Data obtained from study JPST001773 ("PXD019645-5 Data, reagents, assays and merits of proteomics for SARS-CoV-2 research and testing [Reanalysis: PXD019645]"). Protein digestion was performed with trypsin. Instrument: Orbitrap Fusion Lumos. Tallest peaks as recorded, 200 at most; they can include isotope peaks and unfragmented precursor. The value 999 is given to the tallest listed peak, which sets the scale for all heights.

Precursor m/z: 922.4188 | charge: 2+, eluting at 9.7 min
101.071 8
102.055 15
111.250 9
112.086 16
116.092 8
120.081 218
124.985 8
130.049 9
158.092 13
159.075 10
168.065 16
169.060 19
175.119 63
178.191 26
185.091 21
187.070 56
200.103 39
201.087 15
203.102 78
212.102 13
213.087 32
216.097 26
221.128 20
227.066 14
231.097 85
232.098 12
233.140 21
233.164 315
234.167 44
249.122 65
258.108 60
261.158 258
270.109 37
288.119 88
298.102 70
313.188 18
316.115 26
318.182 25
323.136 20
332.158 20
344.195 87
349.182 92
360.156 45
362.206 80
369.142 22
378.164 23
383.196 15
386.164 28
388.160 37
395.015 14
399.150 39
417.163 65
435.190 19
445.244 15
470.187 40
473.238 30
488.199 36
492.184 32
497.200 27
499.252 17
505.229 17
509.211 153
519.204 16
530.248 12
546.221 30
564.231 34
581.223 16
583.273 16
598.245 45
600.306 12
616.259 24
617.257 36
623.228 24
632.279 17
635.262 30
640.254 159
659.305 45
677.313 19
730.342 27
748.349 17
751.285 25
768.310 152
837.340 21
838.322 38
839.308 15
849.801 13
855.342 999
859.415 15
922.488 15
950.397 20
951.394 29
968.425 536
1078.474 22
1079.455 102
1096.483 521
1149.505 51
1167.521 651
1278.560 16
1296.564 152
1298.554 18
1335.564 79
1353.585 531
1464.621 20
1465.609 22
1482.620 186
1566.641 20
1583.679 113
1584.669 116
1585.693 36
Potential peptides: {"IFTEGEAQISQMC[+57.0215]SSR": "firm, 99%"}
Modifications: carbamidomethylation on C13
Formula: C75H122N22O28S2
Theoretical neutral mass: 1842.8240 Da
Mass error: -0.5 ppm
Share of listed intensity explained: 87%
Bond coverage: 13 of 15
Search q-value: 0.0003
Order not shown by the fragments: I1-F2
What each peak is:
immonium Q: 101.071
immonium E: 102.055
immonium R-17: 112.086
immonium F: 120.081
y1-17: 158.092
EG-28 internal: 159.075
EG-18 internal: 169.060
y1: 175.119
EG internal: 187.070
AQ internal: 200.103
EA internal: 201.087
TE-28 internal: 203.102
TE-18 internal: 213.087
SQ internal: 216.097
FT-28 internal: 221.128
TE internal: 231.097
TE internal iso1: 232.098
a2: 233.164
a2 iso1: 234.167
FT internal: 249.122
GEA internal: 258.108
b2: 261.158
TEG-18 internal: 270.109
TEG internal: 288.119
EGE-18 internal: 298.102
AQI internal: 313.188
EGE internal: 316.115
y3-17: 332.158
b3-18: 344.195
y3: 349.182
FTE-18 internal: 360.156
b3: 362.206
FTE internal: 378.164
GEAQ internal: 386.164
TEGE internal: 417.163
FTEG internal: 435.190
b4-18: 473.238
y4-17: 492.184
y4: 509.211
y5-17: 623.228
y5: 640.254
b6-18: 659.305
b6: 677.313
b7-18: 730.342
b7: 748.349
y6-17: 751.285
y6: 768.310
y7-18: 837.340
y7-17: 838.322
y7: 855.342
y8-17: 951.394
y8: 968.425
y9-18: 1078.474
y9-17: 1079.455
y9: 1096.483
y10-18: 1149.505
y10: 1167.521
y11-18: 1278.560
y11: 1296.564
y12-18: 1335.564
y12: 1353.585
y13-18: 1464.621
y13-17: 1465.609
y13: 1482.620
y14-17: 1566.641
y14: 1583.679